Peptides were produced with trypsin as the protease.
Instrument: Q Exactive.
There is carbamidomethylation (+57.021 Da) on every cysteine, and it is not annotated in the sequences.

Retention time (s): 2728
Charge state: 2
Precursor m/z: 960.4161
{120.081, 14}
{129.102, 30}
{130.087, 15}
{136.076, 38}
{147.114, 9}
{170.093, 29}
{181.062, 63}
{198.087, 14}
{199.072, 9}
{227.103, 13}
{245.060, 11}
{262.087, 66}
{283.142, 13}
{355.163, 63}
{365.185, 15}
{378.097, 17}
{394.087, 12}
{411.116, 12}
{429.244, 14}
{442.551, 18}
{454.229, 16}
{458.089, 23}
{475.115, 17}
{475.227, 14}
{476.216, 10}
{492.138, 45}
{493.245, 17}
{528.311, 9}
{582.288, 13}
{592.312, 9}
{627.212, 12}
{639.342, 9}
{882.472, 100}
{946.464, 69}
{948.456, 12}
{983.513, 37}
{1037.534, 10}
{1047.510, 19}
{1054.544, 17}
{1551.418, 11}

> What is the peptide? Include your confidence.
NM(ox)DDYFATPEQVQM(ox)AK (almost certain)

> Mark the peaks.
- y1, 147.114
- y3, 365.185
- y4, 493.245
- y5, 592.312
- y8, 946.464
- y9, 1047.510
- b2, 262.087
- b4, 492.138
- y1-H2O, 129.102
- y1-NH3, 130.087
- y4-CH4SO, 429.244
- y4-NH3, 476.216
- y5-CH4SO, 528.311
- y8-CH4SO, 882.472
- y9-CH4SO, 983.513
- y10-CH4SO, 1054.544
- b2-CH4SO, 198.087
- b2-NH3, 245.060
- b4-NH3, 475.115
- int PEQ, 355.163
- int M(ox)DD, 378.097
- int PEQV, 454.229
- int PEQVQ, 582.288
- imm. F, 120.081
- imm. Y, 136.076

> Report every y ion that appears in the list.
y1, y3, y4, y5, y8 and y9.

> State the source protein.
Small ribosomal subunit protein uS9 (rpsI, A0AA87NMR1, Treponema medium), residues 33 to 48.

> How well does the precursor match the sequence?
Computed m/z 960.4111, giving +5.2 ppm error.